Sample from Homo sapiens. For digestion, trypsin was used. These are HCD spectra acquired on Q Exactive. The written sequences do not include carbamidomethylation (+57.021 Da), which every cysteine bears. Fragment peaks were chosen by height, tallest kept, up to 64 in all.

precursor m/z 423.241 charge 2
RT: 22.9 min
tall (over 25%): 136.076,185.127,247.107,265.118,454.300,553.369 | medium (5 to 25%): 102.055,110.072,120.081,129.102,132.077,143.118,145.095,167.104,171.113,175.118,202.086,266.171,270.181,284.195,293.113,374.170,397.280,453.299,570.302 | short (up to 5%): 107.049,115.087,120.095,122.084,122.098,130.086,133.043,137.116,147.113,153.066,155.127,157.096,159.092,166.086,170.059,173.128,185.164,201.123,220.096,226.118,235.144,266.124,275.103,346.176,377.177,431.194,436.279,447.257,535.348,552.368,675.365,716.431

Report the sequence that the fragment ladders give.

Precursor m/z 423.241 at 2+ works out to 844.467 Da neutral mass.

y ions in order from the C-terminus, measured from water plus a proton (19.018):
y1 185.127: +166.109 = R(+10.01)
y2 284.195: +99.068 = V
y3 397.280: +113.085 = L/I
y4 454.300: +57.020 = G
y5 553.369: +99.069 = V
y6 716.431: +163.062 = Y
From: last y ion; to: whole peptide (MH+); difference: 129.04 = E

Record: peptide EYVGIVR[Label:13C(6)15N(4)], matched; mass 844.468 Da, calculated. The masses do not tell L from I, so that choice is not read from the ladders.

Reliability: firm
Identified fragments:
454.30,y4+
553.37,y5+
265.12,a2+
136.08,imm. Y
185.13,y1+
284.20,y2+
143.12,int. GI-CO
397.28,y3+
129.10,int. VG-CO
102.06,a1+
293.11,b2+
171.11,int. GI
270.18,int. VGI
374.17,b3-H2O+
275.10,b2-H2O+
716.43,y6+
157.10,int. VG
431.19,b4-H2O+